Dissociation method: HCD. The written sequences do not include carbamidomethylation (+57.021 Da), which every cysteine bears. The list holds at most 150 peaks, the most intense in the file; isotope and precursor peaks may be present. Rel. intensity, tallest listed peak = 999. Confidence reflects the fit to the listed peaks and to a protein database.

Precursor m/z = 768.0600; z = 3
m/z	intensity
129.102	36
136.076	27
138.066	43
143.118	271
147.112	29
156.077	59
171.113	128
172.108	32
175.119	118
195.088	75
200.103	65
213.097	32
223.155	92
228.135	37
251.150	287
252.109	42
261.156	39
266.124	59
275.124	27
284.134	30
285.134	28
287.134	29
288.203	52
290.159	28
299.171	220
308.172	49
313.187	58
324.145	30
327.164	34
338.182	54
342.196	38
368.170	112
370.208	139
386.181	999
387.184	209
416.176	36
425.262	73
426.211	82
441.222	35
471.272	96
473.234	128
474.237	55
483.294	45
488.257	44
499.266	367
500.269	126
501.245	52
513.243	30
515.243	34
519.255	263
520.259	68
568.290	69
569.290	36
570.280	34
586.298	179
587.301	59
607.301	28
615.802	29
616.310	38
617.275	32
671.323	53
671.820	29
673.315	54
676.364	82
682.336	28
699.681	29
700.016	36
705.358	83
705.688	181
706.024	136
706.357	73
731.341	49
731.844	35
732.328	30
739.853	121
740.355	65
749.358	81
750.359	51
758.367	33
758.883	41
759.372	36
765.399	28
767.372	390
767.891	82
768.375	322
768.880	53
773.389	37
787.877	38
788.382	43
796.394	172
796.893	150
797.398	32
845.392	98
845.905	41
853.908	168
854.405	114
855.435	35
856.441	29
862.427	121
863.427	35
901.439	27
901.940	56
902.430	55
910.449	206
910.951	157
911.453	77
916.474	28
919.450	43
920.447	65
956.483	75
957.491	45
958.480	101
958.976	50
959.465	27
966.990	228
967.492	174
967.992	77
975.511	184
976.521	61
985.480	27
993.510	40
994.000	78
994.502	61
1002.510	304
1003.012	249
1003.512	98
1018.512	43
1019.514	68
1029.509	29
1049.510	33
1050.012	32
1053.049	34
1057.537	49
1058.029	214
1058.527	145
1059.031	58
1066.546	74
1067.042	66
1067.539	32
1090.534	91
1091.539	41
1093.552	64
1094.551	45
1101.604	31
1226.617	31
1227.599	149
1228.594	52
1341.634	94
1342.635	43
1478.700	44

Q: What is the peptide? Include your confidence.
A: AVQALIDLHNHDLGENHHLR - 99%

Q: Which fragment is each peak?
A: 175.119 [y1] | 288.203 [y2] | 425.262 [y3] | 676.364 [y5] | 862.427 [y7] | 975.511 [y8] | 488.257 [y8 2+] | 1090.534 [y9] | 1227.599 [y10] | 1341.634 [y11] | 671.323 [y11 2+] | 1478.700 [y12] | 739.853 [y12 2+] | 796.394 [y13 2+] | 853.908 [y14 2+] | 910.449 [y15 2+] | 966.990 [y16 2+] | 1002.510 [y17 2+] | 1066.546 [y18 2+] | 171.113 [b2] | 299.171 [b3] | 370.208 [b4] | 483.294 [b5] | 788.382 [y6-NH3] | 845.392 [y7-NH3] | 958.480 [y8-NH3] | 731.341 [y12-NH3 2+] | 787.877 [y13-NH3 2+] | 901.439 [y15-H2O 2+] | 901.940 [y15-NH3 2+] | 993.510 [y17-H2O 2+] | 994.000 [y17-NH3 2+] | 1057.537 [y18-H2O 2+] | 1058.029 [y18-NH3 2+] | 143.118 [a2] | 172.108 [int(QA-CO)] | 200.103 [int(QA)] | 223.155 [int(LH-CO)] | 228.135 [int(VQ)] | 251.150 [int(LH)] | 252.109 [int(HN)] | 275.124 [int(HH)] | 313.187 [int(QAL)] | 671.820 [y11 2+ M+1] | 731.844 [y12-NH3 2+ M+1] | 740.355 [y12 2+ M+1] | 796.893 [y13 2+ M+1] | 797.398 [y13 2+ M+2] | 854.405 [y14 2+ M+1] | 863.427 [y7 M+1] | 910.951 [y15 2+ M+1] | 911.453 [y15 2+ M+2] | 967.492 [y16 2+ M+1] | 967.992 [y16 2+ M+2] | 976.521 [y8 M+1] | 994.502 [y17-NH3 2+ M+1] | 1003.012 [y17 2+ M+1] | 1003.512 [y17 2+ M+2] | 1058.527 [y18-NH3 2+ M+1] | 1059.031 [y18-NH3 2+ M+2] | 1067.042 [y18 2+ M+1] | 1067.539 [y18 2+ M+2] | 1091.539 [y9 M+1] | 1228.594 [y10 M+1] | 1342.635 [y11 M+1]

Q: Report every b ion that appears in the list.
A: b2, b3, b4 and b5.

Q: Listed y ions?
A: y1, y2, y3, y5, y7, y8, y9, y10, y11, y12, y13, y14, y15, y16, y17 and y18.